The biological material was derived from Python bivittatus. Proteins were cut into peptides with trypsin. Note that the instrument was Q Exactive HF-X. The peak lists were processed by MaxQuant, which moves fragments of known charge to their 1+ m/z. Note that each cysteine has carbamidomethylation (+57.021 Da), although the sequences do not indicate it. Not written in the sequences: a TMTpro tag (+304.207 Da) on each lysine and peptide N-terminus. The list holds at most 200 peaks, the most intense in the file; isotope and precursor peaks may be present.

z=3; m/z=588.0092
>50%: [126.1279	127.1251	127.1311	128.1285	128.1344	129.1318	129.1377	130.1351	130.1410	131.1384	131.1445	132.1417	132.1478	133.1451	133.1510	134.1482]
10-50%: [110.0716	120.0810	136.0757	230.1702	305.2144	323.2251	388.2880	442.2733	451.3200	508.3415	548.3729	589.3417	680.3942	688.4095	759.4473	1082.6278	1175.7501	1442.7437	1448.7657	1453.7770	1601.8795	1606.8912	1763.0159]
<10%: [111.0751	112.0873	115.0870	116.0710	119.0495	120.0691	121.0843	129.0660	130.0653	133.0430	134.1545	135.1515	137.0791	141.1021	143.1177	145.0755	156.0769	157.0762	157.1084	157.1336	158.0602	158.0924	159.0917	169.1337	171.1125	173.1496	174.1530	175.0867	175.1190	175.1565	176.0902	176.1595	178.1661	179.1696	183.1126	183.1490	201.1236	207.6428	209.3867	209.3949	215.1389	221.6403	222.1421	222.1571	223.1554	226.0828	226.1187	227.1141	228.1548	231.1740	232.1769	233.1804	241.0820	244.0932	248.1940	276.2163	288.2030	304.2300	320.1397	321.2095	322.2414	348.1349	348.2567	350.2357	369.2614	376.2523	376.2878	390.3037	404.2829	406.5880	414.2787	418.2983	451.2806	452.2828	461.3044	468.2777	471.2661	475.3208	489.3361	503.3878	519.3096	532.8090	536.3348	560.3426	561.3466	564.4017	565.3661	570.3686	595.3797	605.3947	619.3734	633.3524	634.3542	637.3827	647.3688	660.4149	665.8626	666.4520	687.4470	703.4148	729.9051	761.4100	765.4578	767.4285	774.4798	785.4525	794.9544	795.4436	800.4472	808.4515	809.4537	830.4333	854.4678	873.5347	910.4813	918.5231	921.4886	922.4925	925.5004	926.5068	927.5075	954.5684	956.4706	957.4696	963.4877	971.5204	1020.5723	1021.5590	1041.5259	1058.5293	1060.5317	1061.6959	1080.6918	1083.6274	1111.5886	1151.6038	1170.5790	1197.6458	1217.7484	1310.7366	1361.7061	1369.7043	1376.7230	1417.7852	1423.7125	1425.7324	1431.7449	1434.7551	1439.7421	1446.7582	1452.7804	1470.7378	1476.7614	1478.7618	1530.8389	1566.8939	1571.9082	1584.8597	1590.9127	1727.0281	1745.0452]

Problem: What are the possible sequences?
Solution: FLDQYSRPK
Confidence: secure
Other contenders: -

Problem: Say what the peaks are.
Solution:
112.0873 → immonium R-NH3
120.0810 → immonium F
121.0843 → immonium F iso1
126.1279 → reporter ion
127.1251 → reporter ion
127.1311 → reporter ion
128.1285 → reporter ion
128.1344 → reporter ion
129.1318 → reporter ion
129.1377 → reporter ion
130.1351 → reporter ion
130.1410 → reporter ion
131.1384 → reporter ion
131.1445 → reporter ion
132.1417 → reporter ion
132.1478 → reporter ion
133.1451 → reporter ion
133.1510 → reporter ion
134.1482 → reporter ion
134.1545 → reporter ion
135.1515 → reporter ion
136.0757 → immonium Y
137.0791 → immonium Y iso1
305.2144 → whole tag
451.3200 → y1
452.2828 → b1
532.8090 → y6-H2O++
548.3729 → y2
565.3661 → b2
680.3942 → b3
687.4470 → y3-NH3
774.4798 → y4-NH3
808.4515 → b4
809.4537 → b4 iso1
954.5684 → y5
971.5204 → b5
1041.5259 → b6-NH3
1082.6278 → y6
1083.6274 → y6 iso1
1197.6458 → y7
1310.7366 → y8

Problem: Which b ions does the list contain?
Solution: b1, b2, b3, b4 and b5.

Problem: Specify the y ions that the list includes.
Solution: y1, y2, y5, y6, y7 and y8.

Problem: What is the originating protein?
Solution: Peptide chain release factor 1-like, mitochondrial (LOC103060334, A0A9F2RA08), residues 57 to 65.